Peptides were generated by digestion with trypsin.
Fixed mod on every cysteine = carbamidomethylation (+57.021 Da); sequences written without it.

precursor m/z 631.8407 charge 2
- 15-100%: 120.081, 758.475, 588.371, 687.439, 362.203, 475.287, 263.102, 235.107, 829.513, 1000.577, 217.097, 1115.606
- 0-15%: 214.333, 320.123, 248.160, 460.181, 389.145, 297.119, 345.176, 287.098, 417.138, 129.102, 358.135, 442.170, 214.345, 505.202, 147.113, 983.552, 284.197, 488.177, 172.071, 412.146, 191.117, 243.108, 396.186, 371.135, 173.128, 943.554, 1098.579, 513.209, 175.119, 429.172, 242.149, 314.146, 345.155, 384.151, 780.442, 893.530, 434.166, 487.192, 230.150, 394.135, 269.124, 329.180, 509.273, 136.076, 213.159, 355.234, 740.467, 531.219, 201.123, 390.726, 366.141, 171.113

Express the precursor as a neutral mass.
1261.667 Da, the result of (m/z minus 1.00728) times 2.

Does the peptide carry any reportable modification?
Modifications to report: none.

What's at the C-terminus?
K, that is, lysine.

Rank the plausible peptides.
FDGNAAVILNTK 99%

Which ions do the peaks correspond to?
y1 147.113 | y2 248.160 | y3 362.203 | y4 475.287 | y5 588.371 | y6 687.439 | y7 758.475 | y8 829.513 | y9 943.554 | y10 1000.577 | y11 1115.606 | b2 263.102 | b3 320.123 | b4 434.166 | b5 505.202 | y1-H2O 129.102 | y2-H2O 230.150 | y3-NH3 345.176 | y7-H2O 740.467 | y10-NH3 983.552 | b4-NH3 417.138 | b5-H2O 487.192 | b5-NH3 488.177 | a2 235.107 | int(AV) 171.113 | int(GN) 172.071 | int(VI) 213.159 | int(AAV) 242.149 | int(GNA) 243.108 | int(AVI) 284.197 | int(DGN) 287.098 | int(GNAA) 314.146 | int(LNT) 329.180 | int(AAVI) 355.234 | int(DGNA) 358.135 | imm F 120.081